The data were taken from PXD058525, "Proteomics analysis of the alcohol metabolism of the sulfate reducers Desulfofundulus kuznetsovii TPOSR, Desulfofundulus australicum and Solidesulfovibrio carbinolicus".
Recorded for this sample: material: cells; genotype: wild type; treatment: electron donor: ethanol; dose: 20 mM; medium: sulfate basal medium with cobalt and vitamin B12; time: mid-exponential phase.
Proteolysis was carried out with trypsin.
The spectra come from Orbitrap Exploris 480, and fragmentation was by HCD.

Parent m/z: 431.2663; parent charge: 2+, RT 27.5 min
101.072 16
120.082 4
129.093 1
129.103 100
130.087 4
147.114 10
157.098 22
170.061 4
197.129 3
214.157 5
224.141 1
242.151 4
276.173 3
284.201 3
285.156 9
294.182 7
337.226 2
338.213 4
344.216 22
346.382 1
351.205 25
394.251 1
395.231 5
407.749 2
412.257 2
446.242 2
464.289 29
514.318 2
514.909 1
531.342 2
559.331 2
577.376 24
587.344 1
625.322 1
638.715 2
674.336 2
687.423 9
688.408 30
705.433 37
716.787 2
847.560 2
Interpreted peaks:
101.072: imm(Q)
120.082: imm(F)
129.103: a2+
130.087: y1-NH3+
147.114: y1+
157.098: b2+
214.157: QI-CO internal
242.151: QI internal
276.173: y2-H2O+
284.201: ILG internal
285.156: b3+
294.182: y2+
351.205: y3+
412.257: QILG internal
464.289: y4+
577.376: y5+
688.408: y6-NH3+
705.433: y6+
Top hit: GVQILGFK - 0.99
Calculated monoisotopic mass: 860.5120 Da
Precursor mass error: +7.0 ppm
Matched intensity: 82%
Protein match: Molybdopterin-guanine dinucleotide biosynthesis protein MobB (C3Y92_14780, A0A4P6HQI0)
Position in protein: 3-10
Residues whose order the peaks leave open: G1-V2